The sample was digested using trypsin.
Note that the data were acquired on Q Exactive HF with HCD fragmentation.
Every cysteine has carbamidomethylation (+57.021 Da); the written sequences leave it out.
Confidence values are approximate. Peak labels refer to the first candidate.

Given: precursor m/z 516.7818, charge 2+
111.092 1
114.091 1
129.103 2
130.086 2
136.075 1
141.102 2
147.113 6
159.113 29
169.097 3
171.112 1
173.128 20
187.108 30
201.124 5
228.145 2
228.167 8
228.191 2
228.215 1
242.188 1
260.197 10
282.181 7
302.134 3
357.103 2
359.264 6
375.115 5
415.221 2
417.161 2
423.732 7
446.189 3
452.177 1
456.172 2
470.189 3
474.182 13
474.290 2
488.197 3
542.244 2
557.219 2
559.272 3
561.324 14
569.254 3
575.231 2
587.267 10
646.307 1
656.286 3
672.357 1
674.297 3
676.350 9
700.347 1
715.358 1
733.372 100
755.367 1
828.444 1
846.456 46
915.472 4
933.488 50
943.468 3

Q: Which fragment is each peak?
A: 147.113 y1 +K, 260.197 y2 +I, 359.264 y3 +V, 474.290 y4 +D, 561.324 y5 +S, 676.350 y6 +D, 733.372 y7 +G, 846.456 y8 +I, 423.732 y8++, 933.488 y9 +S, 187.108 b2 +VS, 559.272 b6, 674.297 b7 +D, 129.103 y1-H2O, 130.086 y1-NH3, 242.188 y2-H2O, 715.358 y7-H2O, 828.444 y8-H2O, 415.221 y8-NH3++, 915.472 y9-H2O, 169.097 b2-H2O, 282.181 b3-H2O, 656.286 b7-H2O, 159.113 a2, 646.307 a7, 171.112 int IG, 173.128 int SI-CO, 201.124 int SI, 302.134 int SDV, 375.115 int GDSD, 417.161 int DSDV

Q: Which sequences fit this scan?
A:
#1 VSIGDSDVIK - 99%